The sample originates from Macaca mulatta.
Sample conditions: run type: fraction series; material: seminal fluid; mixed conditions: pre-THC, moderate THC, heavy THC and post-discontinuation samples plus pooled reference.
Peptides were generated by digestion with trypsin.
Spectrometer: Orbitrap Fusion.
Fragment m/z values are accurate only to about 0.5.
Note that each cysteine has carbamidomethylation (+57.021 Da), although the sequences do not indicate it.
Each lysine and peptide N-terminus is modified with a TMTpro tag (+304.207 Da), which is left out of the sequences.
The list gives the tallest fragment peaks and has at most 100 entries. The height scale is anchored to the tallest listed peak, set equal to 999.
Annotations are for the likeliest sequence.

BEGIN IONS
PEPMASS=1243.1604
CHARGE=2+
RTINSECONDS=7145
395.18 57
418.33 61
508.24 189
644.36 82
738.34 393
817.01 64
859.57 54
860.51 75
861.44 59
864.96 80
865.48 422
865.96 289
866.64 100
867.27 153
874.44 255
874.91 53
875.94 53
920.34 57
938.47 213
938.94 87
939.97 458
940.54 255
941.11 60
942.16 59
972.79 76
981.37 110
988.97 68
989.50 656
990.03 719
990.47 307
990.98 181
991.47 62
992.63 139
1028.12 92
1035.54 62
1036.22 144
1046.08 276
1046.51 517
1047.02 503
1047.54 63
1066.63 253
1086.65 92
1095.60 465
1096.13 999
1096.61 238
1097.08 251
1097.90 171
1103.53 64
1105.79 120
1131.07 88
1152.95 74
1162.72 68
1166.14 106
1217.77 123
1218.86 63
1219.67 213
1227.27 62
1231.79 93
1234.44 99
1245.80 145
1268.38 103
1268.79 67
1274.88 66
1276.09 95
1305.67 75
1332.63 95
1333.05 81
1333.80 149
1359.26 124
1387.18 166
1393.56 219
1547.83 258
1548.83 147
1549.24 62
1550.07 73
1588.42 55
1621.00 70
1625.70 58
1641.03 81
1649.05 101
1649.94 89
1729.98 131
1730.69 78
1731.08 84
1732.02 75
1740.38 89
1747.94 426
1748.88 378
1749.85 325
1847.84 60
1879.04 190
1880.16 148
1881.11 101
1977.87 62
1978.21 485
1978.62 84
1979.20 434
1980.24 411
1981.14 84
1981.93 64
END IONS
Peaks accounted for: 395.18 (y3); 418.33 (b1); 508.24 (y4); 738.34 (y6); 860.51 (b5); 938.47 (y8); 989.50 (b6); 1066.63 (y9); 1086.65 (b7-18); 1217.77 (b8); 1218.86 (b8 13C); 1234.44 (p-18^2+); 1268.38 (y11); 1332.63 (b9); 1547.83 (b11); 1548.83 (b11 13C); 1621.00 (a12); 1625.70 (y14); 1649.05 (b12); 1649.94 (b12 13C); 1729.98 (b13-18); 1747.94 (b13); 1748.88 (b13 13C); 1879.04 (b14); 1880.16 (b14 13C); 1978.21 (b15)
Assignment: ITDLIEDLDSQTVMVLVNY
Confidence: high
Modified residues: only the fixed ones
Molecular formula: C104[13C]7H182N22[15N]2O37S
Matched intensity: 29%
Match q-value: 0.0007
Precursor neutral mass: 2484.306 Da